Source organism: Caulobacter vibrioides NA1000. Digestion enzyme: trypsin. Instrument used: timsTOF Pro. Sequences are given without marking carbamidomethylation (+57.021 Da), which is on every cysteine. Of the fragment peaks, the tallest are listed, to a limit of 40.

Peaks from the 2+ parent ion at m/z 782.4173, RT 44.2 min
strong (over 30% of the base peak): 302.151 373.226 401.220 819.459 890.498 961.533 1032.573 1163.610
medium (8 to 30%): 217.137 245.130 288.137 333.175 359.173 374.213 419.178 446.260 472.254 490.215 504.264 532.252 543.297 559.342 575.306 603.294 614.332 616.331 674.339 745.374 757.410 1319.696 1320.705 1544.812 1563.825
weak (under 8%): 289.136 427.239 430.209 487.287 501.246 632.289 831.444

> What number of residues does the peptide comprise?
Its length is 15 residues.

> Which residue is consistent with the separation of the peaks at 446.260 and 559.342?
Taking the difference yields 113.082, in agreement with leucine or isoleucine (L/I), residue mass 113.084.

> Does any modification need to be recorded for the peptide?
Nope.

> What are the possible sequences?
1) LMGVMAAAPYLLEGK: high

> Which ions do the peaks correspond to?
| m/z | ion |
|---|---|
| 217.137 | a2 |
| 245.130 | b2 |
| 288.137 | internal MGV |
| 302.151 | b3 |
| 333.175 | y3 |
| 359.173 | internal GVMA |
| 373.226 | a4 |
| 401.220 | b4 |
| 419.178 | internal MGVM |
| 446.260 | y4 |
| 487.287 | internal PYLL |
| 559.342 | y5 |
| 575.306 | a6 |
| 603.294 | b6 |
| 616.331 | internal PYLLE |
| 674.339 | b7 |
| 745.374 | b8 |
| 819.459 | y7 |
| 890.498 | y8 |
| 961.533 | y9 |
| 1032.573 | y10 |
| 1163.610 | y11 |
| 1319.696 | y13 |
| 1320.705 | y13 13C |
| 1563.825 | parent |

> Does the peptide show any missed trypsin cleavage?
No missed cleavages.

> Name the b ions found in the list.
b2, b3, b4, b6, b7 and b8.

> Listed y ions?
y3, y4, y5, y7, y8, y9, y10, y11 and y13.

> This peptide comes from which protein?
Multifunctional fatty acid oxidation complex subunit alpha FadJ (CCNA_00074, A0A0H3C4F3), residues 166 to 180.